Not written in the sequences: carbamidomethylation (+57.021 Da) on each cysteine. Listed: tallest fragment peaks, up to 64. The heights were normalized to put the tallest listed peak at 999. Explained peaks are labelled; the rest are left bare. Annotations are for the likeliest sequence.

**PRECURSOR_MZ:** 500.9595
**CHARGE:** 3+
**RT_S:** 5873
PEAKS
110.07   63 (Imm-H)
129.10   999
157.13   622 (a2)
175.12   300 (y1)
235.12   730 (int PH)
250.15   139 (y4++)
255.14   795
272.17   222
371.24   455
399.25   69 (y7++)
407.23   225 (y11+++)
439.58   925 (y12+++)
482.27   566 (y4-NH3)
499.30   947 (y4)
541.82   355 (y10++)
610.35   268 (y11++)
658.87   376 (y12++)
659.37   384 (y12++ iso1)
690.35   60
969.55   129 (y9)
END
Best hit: ALPHIGDGLKPVQR - confident
Elemental formula: C67H113N21O18
Calculated mass: 1499.8572 Da
Precursor mass error: -0.4 ppm
Backbone bonds with an ion: 7 of 13
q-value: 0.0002
Protein match: DNA topoisomerase 4 subunit A (parC, Q88DB5)
Precursor neutral mass: 1499.857 Da
Order not fixed by the main ion series: A1-L2, G6-D7, G8-K10, P11-Q13

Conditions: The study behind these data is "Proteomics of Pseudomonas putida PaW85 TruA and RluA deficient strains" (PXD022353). This sample is of Pseudomonas putida KT2440 origin. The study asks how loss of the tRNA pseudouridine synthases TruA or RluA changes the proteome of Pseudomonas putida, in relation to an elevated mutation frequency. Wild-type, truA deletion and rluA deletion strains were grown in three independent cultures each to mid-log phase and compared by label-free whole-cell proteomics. Recorded for this sample: strain: PaW85 (KT2440 isogenic); material: whole cells; genotype: rluA deletion; medium: M9 glucose + casamino acids; time: mid-log phase. Digestion of the proteins employed trypsin. Instrument: LTQ Orbitrap XL.